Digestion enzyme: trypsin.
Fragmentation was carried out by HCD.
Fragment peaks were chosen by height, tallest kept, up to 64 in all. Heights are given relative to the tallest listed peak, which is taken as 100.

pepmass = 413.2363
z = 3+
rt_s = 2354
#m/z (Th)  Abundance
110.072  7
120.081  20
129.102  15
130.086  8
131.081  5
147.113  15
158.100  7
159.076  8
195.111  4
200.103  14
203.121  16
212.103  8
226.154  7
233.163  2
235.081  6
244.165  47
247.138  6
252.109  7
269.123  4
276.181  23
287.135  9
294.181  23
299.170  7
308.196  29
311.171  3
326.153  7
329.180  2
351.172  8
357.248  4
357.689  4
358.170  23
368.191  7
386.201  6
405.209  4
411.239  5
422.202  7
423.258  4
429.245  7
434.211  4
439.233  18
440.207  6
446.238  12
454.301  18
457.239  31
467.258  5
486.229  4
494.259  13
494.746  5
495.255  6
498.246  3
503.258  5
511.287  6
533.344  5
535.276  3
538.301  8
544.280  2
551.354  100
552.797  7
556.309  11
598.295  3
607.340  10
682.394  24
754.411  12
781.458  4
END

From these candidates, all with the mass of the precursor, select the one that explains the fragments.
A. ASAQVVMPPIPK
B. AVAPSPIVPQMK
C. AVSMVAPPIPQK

(A)

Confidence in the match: 0.99
Peak annotations: 129.102 (y1-18), 130.086 (y1-17), 131.081 (a2), 147.113 (y1), 159.076 (b2), 195.111 (int. PP), 200.103 (int. AQ), 212.103 (b3-18), 226.154 (y2-18), 244.165 (y2), 269.123 (int. SAQ-18), 276.181 (y5^2), 287.135 (int. SAQ), 299.170 (int. AQV), 308.196 (int. PPI), 326.153 (int. MPP), 357.248 (y3), 358.170 (b4), 386.201 (int. SAQV), 429.245 (a5), 439.233 (b5-18), 454.301 (y4), 457.239 (b5), 538.301 (b6-18), 551.354 (y5), 556.309 (b6), 682.394 (y6), 781.458 (y7)